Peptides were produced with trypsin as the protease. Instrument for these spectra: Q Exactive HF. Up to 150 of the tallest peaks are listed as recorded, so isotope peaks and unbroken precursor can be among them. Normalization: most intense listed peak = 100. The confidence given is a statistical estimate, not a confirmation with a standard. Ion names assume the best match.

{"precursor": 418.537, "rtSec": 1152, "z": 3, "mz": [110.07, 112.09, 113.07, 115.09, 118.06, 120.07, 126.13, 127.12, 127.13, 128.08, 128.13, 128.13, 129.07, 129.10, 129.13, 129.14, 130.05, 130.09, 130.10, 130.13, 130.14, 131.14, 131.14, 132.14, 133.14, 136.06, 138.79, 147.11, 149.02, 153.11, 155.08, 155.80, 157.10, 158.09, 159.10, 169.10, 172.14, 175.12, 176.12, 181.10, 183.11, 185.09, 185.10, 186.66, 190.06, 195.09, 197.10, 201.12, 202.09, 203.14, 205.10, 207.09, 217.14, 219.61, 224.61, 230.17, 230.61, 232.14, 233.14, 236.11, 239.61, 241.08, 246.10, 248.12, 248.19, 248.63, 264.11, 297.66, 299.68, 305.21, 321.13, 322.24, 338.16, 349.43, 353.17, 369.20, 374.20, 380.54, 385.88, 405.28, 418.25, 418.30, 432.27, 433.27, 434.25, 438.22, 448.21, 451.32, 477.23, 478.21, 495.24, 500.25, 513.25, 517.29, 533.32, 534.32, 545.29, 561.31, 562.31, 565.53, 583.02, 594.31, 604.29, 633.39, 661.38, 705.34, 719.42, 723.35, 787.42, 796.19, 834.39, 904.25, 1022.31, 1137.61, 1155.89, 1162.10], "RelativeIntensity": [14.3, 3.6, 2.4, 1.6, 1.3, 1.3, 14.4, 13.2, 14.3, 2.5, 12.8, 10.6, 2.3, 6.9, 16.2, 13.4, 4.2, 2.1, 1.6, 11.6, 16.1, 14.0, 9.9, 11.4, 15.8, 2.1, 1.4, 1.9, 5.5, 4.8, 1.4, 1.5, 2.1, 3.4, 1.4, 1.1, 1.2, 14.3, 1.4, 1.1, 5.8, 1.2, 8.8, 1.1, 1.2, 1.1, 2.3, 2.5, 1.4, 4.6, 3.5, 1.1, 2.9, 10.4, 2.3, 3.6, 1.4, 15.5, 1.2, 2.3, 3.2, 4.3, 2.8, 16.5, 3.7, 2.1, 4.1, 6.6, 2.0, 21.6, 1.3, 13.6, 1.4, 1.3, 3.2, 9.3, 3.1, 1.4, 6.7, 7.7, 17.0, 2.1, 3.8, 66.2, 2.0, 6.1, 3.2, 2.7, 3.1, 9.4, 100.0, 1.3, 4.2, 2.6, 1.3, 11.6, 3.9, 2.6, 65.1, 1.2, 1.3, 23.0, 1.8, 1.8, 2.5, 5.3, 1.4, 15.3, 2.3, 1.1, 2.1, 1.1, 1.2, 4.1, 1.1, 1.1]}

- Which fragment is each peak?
  175.12,y1 +R
232.14,y2 +G
369.20,y3 +H
185.10,y3^2
433.27,b1 +[TMTpro]-Q
562.31,b2 +E
661.38,b3 +V
158.09,y1-NH3
438.22,y4-H3PO4
219.61,y4-H3PO4^2
495.24,y5-H3PO4
248.12,y5-H3PO4^2
594.31,y6-H3PO4
297.66,y6-H3PO4^2
723.35,y7-H3PO4
545.29,b2-NH3
787.42,b5-H3PO4
405.28,a1
534.32,a2
633.39,a3
385.88,precursor-H3PO4^3
129.10,int(VG-CO)
157.10,int(VG)
195.09,int(HG)
110.07,H immonium
112.09,R-NH3 immonium
305.21,intact tag
126.13,tag reporter
127.12,tag reporter
127.13,tag reporter
128.13,tag reporter
128.13,tag reporter
129.13,tag reporter
129.14,tag reporter
130.13,tag reporter
130.14,tag reporter
131.14,tag reporter
131.14,tag reporter
132.14,tag reporter
133.14,tag reporter
176.12,y1 13C
233.14,y2 13C
248.63,y5-H3PO4^2 13C

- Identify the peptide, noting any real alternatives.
  [TMTpro]-QEVGS[Phospho]HGR
Confidence: secure, 99%

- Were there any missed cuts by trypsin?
  None were missed.